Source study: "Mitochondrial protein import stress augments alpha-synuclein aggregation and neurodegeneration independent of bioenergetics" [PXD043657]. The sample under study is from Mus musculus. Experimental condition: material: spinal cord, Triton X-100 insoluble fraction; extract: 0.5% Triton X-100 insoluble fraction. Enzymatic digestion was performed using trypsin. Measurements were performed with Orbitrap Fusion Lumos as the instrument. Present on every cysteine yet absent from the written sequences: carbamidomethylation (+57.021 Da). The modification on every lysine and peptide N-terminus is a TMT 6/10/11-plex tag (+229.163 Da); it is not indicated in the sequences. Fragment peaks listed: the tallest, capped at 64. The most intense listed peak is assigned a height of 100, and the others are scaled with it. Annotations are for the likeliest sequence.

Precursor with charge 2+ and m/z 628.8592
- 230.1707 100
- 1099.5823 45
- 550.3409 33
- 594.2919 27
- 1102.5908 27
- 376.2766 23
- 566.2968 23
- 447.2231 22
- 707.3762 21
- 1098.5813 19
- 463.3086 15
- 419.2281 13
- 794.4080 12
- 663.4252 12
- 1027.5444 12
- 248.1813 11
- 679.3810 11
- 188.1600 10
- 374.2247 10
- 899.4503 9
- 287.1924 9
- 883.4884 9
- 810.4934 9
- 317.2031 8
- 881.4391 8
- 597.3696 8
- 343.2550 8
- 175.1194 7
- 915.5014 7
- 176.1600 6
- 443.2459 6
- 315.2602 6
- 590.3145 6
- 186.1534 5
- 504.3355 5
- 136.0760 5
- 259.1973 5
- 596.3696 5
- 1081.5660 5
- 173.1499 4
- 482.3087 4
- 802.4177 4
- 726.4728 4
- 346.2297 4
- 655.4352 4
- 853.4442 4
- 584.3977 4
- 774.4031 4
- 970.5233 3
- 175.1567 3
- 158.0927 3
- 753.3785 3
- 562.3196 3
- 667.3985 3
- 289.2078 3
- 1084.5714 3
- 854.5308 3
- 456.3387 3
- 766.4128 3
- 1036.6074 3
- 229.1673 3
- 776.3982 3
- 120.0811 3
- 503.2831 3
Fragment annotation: 376.2766 -> y1, 463.3086 -> y2, 550.3409 -> y3, 663.4252 -> y4, 810.4934 -> y5, 970.5233 -> y6, 287.1924 -> b1, 447.2231 -> b2, 594.2919 -> b3, 707.3762 -> b4, 794.4080 -> b5, 881.4391 -> b6, 776.3982 -> b5-H2O, 259.1973 -> a1, 419.2281 -> a2, 566.2968 -> a3, 679.3810 -> a4, 766.4128 -> a5, 853.4442 -> a6, 120.0811 -> immonium F, 230.1707 -> whole tag
Best hit: GCFISSK (confidence 99%)
PTMs: only the fixed ones
Chemical formula: C50[13C]8H95N11[15N]2O15S
Calculated monoisotopic mass: 1255.7000 Da
Error: +3.0 ppm
Bonds covered: 6 of 6
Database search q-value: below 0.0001
Source protein: Junctional adhesion molecule C (Jam3, Q9D8B7)
Position in protein: 270-276
Organism: Mus musculus
Neutral mass: 1255.704 Da
Order taken from the database: none